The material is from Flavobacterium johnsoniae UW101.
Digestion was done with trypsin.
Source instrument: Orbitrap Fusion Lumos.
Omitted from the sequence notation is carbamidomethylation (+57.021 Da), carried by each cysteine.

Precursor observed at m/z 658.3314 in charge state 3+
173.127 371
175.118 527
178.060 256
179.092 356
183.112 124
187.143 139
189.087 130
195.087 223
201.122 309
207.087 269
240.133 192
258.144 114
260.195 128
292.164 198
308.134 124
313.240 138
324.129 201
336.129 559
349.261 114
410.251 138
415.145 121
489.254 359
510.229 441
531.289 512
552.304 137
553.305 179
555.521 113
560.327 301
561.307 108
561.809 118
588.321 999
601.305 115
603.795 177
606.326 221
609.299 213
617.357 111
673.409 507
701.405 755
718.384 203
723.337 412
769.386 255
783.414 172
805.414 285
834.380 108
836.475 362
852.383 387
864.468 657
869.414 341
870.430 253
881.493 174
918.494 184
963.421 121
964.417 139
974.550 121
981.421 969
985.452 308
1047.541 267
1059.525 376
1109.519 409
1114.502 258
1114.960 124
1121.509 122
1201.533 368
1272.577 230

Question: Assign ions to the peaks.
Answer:
m/z 175.118: y1
m/z 240.133: internal KE-H2O
m/z 258.144: internal KE
m/z 292.164: internal YK
m/z 489.254: b4
m/z 510.229: y4
m/z 552.304: b9-H2O 2+
m/z 560.327: a5
m/z 561.307: b9 2+
m/z 561.809: b9 2+ 13C
m/z 588.321: b5
m/z 609.299: y5
m/z 673.409: a6
m/z 701.405: b6
m/z 723.337: y6
m/z 769.386: y13-H2O 2+
m/z 836.475: a7
m/z 852.383: y7
m/z 864.468: b7
m/z 963.421: y8-H2O
m/z 964.417: y8-H2O 13C
m/z 974.550: b8-H2O
m/z 981.421: y8
m/z 1109.519: y9
m/z 1272.577: y10

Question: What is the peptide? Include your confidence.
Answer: RFNAVIYKEENVYGDR, probability 99%

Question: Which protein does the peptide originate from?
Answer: GldO (gldO, A5FIT2), residues 280 to 295.